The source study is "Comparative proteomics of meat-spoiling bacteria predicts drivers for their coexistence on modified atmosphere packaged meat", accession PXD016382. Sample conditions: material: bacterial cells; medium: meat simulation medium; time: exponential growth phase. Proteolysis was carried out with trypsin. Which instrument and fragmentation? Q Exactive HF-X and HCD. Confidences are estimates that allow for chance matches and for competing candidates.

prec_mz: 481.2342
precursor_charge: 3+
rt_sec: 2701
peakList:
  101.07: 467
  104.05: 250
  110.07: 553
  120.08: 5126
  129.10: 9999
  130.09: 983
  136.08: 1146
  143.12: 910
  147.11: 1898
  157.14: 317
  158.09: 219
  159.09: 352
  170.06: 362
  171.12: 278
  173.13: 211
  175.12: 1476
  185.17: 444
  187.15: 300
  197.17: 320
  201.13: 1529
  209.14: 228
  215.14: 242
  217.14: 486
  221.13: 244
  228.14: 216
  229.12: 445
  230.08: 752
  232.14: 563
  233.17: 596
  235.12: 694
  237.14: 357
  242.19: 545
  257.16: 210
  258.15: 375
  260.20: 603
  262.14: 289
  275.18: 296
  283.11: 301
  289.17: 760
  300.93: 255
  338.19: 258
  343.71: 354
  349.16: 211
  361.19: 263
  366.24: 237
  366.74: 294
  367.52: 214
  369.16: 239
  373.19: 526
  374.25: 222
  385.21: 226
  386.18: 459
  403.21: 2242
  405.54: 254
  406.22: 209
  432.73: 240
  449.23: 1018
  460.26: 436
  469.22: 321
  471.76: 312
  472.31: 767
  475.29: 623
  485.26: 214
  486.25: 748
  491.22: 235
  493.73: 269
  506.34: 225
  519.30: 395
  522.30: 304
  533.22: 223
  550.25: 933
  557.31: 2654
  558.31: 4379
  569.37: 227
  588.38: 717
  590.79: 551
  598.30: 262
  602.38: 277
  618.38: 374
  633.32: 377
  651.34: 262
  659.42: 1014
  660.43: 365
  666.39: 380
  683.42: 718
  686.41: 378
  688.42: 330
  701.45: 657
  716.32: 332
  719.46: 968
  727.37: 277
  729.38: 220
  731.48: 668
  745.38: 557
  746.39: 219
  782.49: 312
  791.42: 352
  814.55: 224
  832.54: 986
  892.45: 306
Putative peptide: YPHVTFFM(ox)NGGR, almost certain, 99%
Mods: oxidation on M8
Chemical formula: C66H92N18O17S
Theoretical neutral mass: 1440.6609 Da
Precursor error: +13.8 ppm
Intensity explained: 26%
Backbone bonds with an ion: 7 of 11
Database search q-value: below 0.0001
Neutral mass: 1440.681 Da
Matched peaks: 104.05 is immonium M, 110.07 is immonium H, 120.08 is immonium F, 136.08 is immonium Y, 158.09 is y1-NH3, 175.12 is y1, 232.14 is y2, 289.17 is y3, 338.19 is int. HVT, 349.16 is y6²⁺, 373.19 is b6²⁺, 386.18 is y4-NH3, 403.21 is y4, 485.26 is int. HVTF, 486.25 is y5-CH4SO, 533.22 is y5-NH3, 550.25 is y5, 598.30 is b5, 633.32 is y6-CH4SO, 727.37 is b6-H2O, 729.38 is int. PHVTFF, 745.38 is b6, 892.45 is b7
Probably co-isolated: KLIVDNVAITVQK/3 at m/z 480.97, with 147.11 is y1, 242.19 is b2, 275.18 is y2, 374.25 is y3, 475.29 is y4, 569.37 is b5, 588.38 is y5, 659.42 is y6, 683.42 is b6, 782.49 is b7